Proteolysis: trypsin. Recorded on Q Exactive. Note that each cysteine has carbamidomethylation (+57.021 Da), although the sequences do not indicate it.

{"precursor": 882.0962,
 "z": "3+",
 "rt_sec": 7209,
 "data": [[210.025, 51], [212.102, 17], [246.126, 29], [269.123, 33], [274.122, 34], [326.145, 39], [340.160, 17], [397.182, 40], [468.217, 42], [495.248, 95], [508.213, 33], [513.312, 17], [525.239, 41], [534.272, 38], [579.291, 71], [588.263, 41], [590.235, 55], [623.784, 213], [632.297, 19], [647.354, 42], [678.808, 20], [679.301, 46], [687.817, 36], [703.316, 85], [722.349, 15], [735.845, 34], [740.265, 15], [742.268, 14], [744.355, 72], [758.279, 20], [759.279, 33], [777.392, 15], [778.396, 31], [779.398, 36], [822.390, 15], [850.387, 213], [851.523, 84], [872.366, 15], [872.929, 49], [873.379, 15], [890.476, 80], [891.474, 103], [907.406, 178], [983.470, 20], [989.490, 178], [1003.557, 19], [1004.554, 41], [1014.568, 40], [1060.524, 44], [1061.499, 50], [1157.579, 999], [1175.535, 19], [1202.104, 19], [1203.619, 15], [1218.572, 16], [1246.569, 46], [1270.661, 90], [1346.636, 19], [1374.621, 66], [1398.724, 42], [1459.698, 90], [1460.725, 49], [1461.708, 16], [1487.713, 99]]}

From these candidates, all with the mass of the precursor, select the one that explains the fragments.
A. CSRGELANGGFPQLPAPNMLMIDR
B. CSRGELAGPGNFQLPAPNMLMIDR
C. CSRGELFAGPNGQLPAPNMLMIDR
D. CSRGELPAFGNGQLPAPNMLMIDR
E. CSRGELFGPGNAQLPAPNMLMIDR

CSRGELFGPGNAQLPAPNMLMIDR, labeled E. b and y ions that find a matching peak: 18 for A, 18 for B, 19 for C, 18 for D and 22 for E.

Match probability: 0.99
Fragment assignments: 212.102: int(PN) | 269.123: int(PGN) | 326.145: int(GPGN) | 340.160: int(PGNA) | 468.217: int(PGNAQ) | 495.248: y(8)++ | 534.272: y(4)+ | 579.291: y(10)++ | 588.263: b(11)++ | 590.235: b(5)+ | 623.784: b(12)++ | 647.354: y(5)+ | 678.808: b(13)-H2O++ | 679.301: b(13)-NH3++ | 687.817: b(13)++ | 703.316: b(6)+ | 735.845: b(14)-NH3++ | 744.355: b(14)++ | 778.396: y(6)+ | 822.390: a(7)+ | 850.387: b(7)+ | 907.406: b(8)+ | 989.490: y(8)+ | 1060.524: y(9)+ | 1157.579: y(10)+ | 1175.535: b(11)+ | 1218.572: a(12)+ | 1246.569: b(12)+ | 1270.661: y(11)+ | 1374.621: b(13)+ | 1398.724: y(12)+ | 1487.713: b(14)+